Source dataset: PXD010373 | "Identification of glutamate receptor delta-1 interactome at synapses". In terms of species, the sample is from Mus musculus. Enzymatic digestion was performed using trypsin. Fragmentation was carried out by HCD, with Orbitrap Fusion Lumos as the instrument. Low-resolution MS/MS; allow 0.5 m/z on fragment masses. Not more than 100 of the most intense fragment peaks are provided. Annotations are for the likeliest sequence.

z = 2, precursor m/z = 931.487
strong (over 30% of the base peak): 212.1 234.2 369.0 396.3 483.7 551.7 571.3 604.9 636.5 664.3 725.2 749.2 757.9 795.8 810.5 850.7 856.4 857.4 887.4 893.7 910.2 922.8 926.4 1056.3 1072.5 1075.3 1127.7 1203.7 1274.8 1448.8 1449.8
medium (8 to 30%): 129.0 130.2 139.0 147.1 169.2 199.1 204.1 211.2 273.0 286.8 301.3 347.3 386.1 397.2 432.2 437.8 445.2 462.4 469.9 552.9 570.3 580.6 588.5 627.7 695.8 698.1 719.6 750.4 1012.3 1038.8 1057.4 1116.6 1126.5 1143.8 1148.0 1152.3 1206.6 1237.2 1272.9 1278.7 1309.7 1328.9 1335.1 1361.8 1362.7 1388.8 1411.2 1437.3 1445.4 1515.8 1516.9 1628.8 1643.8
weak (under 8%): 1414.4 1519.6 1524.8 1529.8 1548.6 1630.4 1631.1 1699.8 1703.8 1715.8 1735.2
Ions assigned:
m/z 129.0: y(1)-H2O+
m/z 147.1: y(1)+
m/z 212.1: b(3)-H2O+
m/z 234.2: y(2)+
m/z 301.3: b(4)+
m/z 347.3: y(3)+
m/z 386.1: a(5)+
m/z 396.3: b(5)-H2O+
m/z 462.4: y(4)+
m/z 570.3: b(7)-H2O+
m/z 588.5: b(7)+
m/z 719.6: y(6)+
m/z 725.2: y(13)++
m/z 856.4: y(7)+
m/z 857.4: y(7)+ isotope
m/z 922.8: precursor-H2O++
m/z 1056.3: y(9)+
m/z 1143.8: b(12)+
m/z 1203.7: y(10)+
m/z 1272.9: b(13)+
m/z 1274.8: y(11)+
m/z 1361.8: y(12)+
m/z 1362.7: y(12)+ isotope
m/z 1448.8: y(13)+
m/z 1515.8: b(15)+
m/z 1516.9: b(15)+ isotope
m/z 1628.8: b(16)+
m/z 1703.8: y(16)+
m/z 1715.8: b(17)+
Hits:
* GTAALSSAFSLHEKDLSK	very strong, 99%
Formula: C81H132N22O28; Monoisotopic mass: 1860.9581 Da; Bonds covered: 14 of 17